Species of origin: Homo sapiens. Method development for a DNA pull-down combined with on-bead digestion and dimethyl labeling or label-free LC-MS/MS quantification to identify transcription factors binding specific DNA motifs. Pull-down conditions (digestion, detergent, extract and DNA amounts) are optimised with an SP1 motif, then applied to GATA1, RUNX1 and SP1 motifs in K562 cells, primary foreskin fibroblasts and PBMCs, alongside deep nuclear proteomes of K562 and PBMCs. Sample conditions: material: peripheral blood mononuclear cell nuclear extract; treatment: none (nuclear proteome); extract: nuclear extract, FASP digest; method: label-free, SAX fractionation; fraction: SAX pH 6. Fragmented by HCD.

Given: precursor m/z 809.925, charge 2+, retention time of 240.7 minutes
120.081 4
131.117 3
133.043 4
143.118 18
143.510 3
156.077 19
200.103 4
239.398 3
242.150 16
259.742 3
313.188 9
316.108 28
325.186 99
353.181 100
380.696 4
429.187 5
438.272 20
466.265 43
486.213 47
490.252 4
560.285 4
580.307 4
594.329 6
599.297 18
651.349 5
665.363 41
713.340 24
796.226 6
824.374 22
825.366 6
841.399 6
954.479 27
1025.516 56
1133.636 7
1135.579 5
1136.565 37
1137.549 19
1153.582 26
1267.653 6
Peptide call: (pyro)-QAGIIQALQNLGLC(cam)H (99%)
PTMs: cyclisation to pyroglutamate on the N-terminus and carbamidomethylation on C14 | Elemental formula: C70H115N21O21S | Calculated mass: 1617.8297 Da | Intensity explained: 82% | Bond coverage: 11 of 14 | Source protein: Serine-protein kinase ATM (ATM, Q13315) | Organism: Homo sapiens | Precursor neutral mass: 1617.835 Da
Peak assignments:
120.081 4 unassigned
131.117 3 unassigned
133.043 4 imm. C(cam)
143.118 18 unassigned
143.510 3 unassigned
156.077 19 y1+
200.103 4 internal QA
239.398 3 unassigned
242.150 16 internal IQ
259.742 3 unassigned
313.188 9 internal IQA
316.108 28 y2+
325.186 99 a4+
353.181 100 b4+
380.696 4 unassigned
429.187 5 y3+
438.272 20 a5+
466.265 43 b5+
486.213 47 y4+
490.252 4 unassigned
560.285 4 unassigned
580.307 4 unassigned
594.329 6 b6+
599.297 18 y5+
651.349 5 unassigned
665.363 41 b7+
713.340 24 y6+
796.226 6 unassigned
824.374 22 y7-NH3+
825.366 6 unassigned
841.399 6 y7+
954.479 27 y8+
1025.516 56 y9+
1133.636 7 b11+
1135.579 5 unassigned
1136.565 37 unassigned
1137.549 19 unassigned
1153.582 26 y10+
1267.653 6 unassigned